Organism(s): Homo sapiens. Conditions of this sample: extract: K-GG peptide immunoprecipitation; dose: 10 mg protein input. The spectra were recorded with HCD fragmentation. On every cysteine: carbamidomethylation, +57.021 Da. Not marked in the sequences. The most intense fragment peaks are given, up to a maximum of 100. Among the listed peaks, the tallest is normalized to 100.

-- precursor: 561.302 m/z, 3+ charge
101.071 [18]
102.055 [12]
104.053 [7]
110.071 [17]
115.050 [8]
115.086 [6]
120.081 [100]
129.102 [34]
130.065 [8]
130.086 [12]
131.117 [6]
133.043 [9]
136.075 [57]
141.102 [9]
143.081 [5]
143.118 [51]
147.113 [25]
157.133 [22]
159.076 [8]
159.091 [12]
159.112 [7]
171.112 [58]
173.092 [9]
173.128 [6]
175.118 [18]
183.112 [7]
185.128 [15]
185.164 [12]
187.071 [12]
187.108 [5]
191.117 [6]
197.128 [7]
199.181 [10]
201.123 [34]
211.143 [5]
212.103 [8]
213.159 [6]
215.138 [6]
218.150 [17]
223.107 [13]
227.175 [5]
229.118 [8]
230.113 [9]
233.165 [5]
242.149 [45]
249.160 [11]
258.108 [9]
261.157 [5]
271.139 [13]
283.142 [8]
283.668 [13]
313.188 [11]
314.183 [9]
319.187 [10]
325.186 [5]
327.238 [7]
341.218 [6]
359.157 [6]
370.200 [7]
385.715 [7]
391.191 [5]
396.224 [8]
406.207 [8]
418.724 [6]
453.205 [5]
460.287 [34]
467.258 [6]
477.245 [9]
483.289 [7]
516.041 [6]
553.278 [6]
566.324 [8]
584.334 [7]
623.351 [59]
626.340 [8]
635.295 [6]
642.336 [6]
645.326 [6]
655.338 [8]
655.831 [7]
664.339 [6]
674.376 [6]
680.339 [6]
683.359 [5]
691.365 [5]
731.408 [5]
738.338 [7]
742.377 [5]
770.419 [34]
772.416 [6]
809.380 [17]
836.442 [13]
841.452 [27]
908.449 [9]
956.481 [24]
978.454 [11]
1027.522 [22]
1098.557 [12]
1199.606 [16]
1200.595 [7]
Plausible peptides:
#1 VAALQTAADAFYKAKN, 0.99
Modifications: none | Chemical formula: C76H120N20O23 | Calculated mass: 1680.8835 Da | Cleavages seen: 12 of 15 | Protein: Vacuolar protein sorting-associated protein 16 homolog (VPS16, Q9H269) | Location: 648-663 | Precursor neutral mass: 1680.884 Da | Order not fixed by the main ion series: V1-A2, K13-A14, K15-N16
Annotation: y2 261.157, y4 460.287, y5 623.351, y6 770.419, y6++ 385.715, y8 956.481, y9 1027.522, y10 1098.557, y11 1199.606, y12++ 664.339, b2 171.112, b3 242.149, b5 483.289, b6 584.334, b9 841.452, y1-H2O 115.050, y3-H2O 314.183, y12-H2O++ 655.338, y12-NH3++ 655.831, b6-H2O 566.324, a2 143.118, int(AA-CO) 115.086, int(AA) 143.081, int(AL-CO) 157.133, int(AD-CO) 159.076, int(TA) 173.092, int(AL) 185.128, int(AD) 187.071, int(QT-H2O) 212.103, int(QT) 230.113, int(AAD) 258.108, int(ALQ) 313.188, int(TAAD) 359.157, immonium Q 101.071, immonium F 120.081, immonium Y 136.075